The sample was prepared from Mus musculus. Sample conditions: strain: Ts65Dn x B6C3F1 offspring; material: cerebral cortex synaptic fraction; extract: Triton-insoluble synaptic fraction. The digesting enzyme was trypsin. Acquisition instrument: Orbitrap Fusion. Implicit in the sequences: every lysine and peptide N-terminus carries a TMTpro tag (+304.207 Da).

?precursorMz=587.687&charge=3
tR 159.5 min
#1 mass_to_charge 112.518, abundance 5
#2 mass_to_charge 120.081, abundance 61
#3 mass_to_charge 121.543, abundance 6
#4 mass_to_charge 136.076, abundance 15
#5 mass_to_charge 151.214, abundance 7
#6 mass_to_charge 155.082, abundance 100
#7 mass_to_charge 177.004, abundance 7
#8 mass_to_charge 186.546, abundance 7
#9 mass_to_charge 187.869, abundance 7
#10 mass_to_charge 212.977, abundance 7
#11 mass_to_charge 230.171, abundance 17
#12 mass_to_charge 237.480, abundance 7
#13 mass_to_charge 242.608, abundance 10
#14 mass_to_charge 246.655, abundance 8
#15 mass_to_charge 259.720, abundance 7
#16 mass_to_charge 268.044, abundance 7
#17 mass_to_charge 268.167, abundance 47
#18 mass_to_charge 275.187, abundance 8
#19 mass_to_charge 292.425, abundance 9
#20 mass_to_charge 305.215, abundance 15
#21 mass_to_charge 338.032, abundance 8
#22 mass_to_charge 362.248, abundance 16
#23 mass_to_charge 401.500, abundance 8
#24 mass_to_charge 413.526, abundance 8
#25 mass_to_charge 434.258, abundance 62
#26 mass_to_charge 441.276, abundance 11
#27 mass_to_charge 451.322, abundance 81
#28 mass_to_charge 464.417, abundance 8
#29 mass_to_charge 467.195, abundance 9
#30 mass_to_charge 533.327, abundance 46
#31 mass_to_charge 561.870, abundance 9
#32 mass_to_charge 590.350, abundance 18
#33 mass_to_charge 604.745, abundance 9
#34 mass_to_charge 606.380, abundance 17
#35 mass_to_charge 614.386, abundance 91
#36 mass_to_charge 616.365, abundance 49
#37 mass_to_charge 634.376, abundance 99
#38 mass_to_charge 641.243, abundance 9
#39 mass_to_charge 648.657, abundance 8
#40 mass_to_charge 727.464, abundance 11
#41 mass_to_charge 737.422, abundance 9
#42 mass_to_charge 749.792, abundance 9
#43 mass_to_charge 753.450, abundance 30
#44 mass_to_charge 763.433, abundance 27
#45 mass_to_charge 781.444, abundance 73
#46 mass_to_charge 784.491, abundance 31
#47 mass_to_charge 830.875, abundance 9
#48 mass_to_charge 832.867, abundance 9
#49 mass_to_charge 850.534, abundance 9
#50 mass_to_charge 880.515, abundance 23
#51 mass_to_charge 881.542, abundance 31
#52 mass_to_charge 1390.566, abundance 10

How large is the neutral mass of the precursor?
1760.039 Da. Working: subtract the proton mass 1.00728 from the m/z, then multiply by 3.

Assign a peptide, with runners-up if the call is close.
#1 EVTFVPGLYK - 0.99

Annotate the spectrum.
451.322 y1 +K
614.386 y2 +Y
727.464 y3 +L
784.491 y4 +G
881.542 y5 +P
441.276 y5(2+)
434.258 b1 +E
533.327 b2 +V
634.376 b3 +T
781.444 b4 +F
880.515 b5 +V
616.365 b3-H2O
763.433 b4-H2O
606.380 a3
753.450 a4
155.082 PG internal
268.167 PGL internal
120.081 imm. F
136.076 imm. Y
305.215 intact tag

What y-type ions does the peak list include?
y1, y2, y3, y4 and y5.